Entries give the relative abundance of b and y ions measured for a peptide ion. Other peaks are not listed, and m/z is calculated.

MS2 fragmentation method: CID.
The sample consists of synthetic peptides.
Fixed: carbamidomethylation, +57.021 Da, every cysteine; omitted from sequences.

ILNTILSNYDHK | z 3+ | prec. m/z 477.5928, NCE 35
142.589	1	y2++
147.113	1	y1
200.103	1	y3++
227.175	7	b2
281.635	1	y4++
284.172	1	y2
338.656	1	y5++
341.218	1	b3
382.172	1	y6++
399.199	1	y3
438.714	3	y7++
442.266	1	b4
495.256	2	y8++
545.780	3	y9++
555.350	1	b5
562.262	1	y4
602.801	100	y10++
642.833	1	b11++
659.344	25	y11++
668.434	1	b6
676.305	1	y5
755.466	1	b7
763.337	2	y6
869.509	1	b8
876.421	2	y7
989.505	1	y8
1090.553	1	y9

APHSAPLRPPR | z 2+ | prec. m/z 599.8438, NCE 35
169.097	1	b2
175.119	5	y1
272.172	1	y2
281.143	1	b6++
306.156	6	b3
319.708	1	y5++
368.235	2	y6++
369.224	32	y3
393.188	4	b4
403.753	2	y7++
415.735	1	b8++
447.269	12	y8++
464.225	10	b5
464.262	10	b9++
512.788	5	b10++
515.799	100	y9++
525.326	5	y4
561.278	5	b6
564.325	24	y10++
638.410	1	y5
674.362	2	b7
735.462	33	y6
806.500	12	y7
830.463	36	b8
893.532	27	y8
927.516	1	b9
1024.569	2	b10
1030.590	4	y9

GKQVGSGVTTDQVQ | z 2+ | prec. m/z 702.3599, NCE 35
246.145	14	y2
314.182	5	b3
357.201	3	b8++
374.203	7	y3
413.251	33	b4
458.248	1	b10++
470.272	11	b5
489.230	9	y4
515.762	2	b11++
557.304	16	b6
579.791	17	b12++
590.278	17	y5
614.326	6	b7
629.325	52	b13++
691.326	59	y6
713.394	54	b8
790.394	6	y7
814.442	25	b9
847.416	18	y8
915.489	25	b10
934.448	16	y9
991.469	59	y10
1030.516	27	b11
1090.537	12	y11
1158.575	37	b12
1218.596	10	y12
1257.643	100	b13